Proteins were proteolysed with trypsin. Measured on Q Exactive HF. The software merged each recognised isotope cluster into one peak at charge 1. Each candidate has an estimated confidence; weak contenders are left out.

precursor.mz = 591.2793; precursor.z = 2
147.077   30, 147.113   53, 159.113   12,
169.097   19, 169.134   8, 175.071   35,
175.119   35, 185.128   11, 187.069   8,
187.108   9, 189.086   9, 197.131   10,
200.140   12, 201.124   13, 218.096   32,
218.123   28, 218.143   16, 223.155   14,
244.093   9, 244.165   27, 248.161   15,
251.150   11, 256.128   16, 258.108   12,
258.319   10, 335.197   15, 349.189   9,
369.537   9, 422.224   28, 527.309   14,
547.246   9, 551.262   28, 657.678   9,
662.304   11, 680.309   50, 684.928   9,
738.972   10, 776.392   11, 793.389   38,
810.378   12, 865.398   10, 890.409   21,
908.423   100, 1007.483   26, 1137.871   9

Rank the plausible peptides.
SSVDLEESSTK (prob. 99%)

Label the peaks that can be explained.
147.077  a2+
147.113  y1+
159.113  internal SV-CO
169.097  internal SV-H2O
175.071  b2+
187.108  internal SV
189.086  internal ST
248.161  y2+
256.128  b3-H2O+
335.197  y3+
422.224  y4+
551.262  y5+
662.304  y6-H2O+
680.309  y6+
793.389  y7+
890.409  y8-H2O+
908.423  y8+
1007.483  y9+

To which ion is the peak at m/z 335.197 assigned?
The peak at m/z 335.197 is y3+: the last 3 residues (STK), charge 1+.

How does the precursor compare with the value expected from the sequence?
The calculated value is m/z 591.2802, and the resulting error is -1.6 ppm.

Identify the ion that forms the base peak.
The peak at m/z 908.423 belongs to y8+, i.e. the last 8 residues (DLEESSTK), charge 1+.